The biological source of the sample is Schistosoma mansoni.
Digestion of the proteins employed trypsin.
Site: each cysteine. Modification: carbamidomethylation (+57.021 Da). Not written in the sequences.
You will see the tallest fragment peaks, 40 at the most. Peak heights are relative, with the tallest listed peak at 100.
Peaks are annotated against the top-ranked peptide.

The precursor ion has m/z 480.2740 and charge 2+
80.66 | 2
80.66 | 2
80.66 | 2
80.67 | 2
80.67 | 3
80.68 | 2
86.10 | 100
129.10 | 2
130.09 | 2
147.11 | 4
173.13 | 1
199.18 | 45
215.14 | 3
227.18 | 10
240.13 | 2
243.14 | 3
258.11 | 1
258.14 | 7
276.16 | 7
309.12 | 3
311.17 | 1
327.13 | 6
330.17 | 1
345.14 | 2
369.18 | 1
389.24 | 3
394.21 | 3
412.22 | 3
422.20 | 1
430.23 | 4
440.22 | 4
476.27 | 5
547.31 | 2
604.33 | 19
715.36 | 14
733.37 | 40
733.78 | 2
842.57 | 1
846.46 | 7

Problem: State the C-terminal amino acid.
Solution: Lysine (K)

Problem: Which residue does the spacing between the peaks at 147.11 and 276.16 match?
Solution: Peak-to-peak difference 129.05; matches glutamate (E), residue mass 129.04.

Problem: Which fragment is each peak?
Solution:
* 147.11 = y1 +K
* 276.16 = y2 +E
* 389.24 = y3 +I
* 476.27 = y4 +S
* 547.31 = y5 +A
* 604.33 = y6 +G
* 733.37 = y7 +E
* 846.46 = y8 +L
* 227.18 = b2 +LL
* 129.10 = y1-H2O
* 130.09 = y1-NH3
* 258.14 = y2-H2O
* 715.36 = y7-H2O
* 199.18 = a2
* 215.14 = int. LE-CO
* 243.14 = int. LE
* 258.11 = int. EGA
* 330.17 = int. SIE
* 345.14 = int. EGAS
* 86.10 = L/I immonium

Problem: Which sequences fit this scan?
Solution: LLEGASIEK
Match confidence: near certain, 99%